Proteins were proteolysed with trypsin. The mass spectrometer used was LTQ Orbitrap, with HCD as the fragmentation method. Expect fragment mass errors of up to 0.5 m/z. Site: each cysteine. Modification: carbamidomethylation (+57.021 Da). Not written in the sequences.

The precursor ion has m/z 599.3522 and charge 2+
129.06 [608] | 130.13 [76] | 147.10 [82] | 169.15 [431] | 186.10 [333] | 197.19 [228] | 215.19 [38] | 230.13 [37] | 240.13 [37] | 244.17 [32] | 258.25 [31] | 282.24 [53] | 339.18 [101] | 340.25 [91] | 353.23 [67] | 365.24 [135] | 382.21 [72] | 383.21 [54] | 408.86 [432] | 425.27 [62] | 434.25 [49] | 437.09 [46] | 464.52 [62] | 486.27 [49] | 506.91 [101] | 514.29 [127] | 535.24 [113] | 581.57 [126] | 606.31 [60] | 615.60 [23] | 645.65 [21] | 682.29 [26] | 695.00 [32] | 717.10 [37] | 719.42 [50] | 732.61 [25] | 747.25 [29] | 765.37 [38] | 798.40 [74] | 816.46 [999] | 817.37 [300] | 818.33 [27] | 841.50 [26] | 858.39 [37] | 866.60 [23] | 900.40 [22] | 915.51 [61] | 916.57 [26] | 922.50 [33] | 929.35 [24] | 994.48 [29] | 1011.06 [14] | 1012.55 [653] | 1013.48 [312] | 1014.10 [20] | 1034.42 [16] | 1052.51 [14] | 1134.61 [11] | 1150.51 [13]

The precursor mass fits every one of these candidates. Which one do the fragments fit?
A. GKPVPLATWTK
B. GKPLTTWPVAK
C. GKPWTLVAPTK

The answer is GKPVPLATWTK, option A.

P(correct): 99%
Interpreted peaks: 816.46 y7, 1012.55 y9, 129.06 y1-H2O, 408.86 y7++, 169.15 b2-NH3, 186.10 b2, 1013.48 y9 isotope, 817.37 y7 isotope, 365.24 b4-NH3, 535.24 y4, 506.91 y9++, 147.10 y1, 798.40 y7-H2O, 382.21 b4, 915.51 y8, 606.31 y5, 719.42 y6, 434.25 y3, 230.13 y2-H2O, 922.50 a9, 994.48 y9-H2O, 916.57 y8 isotope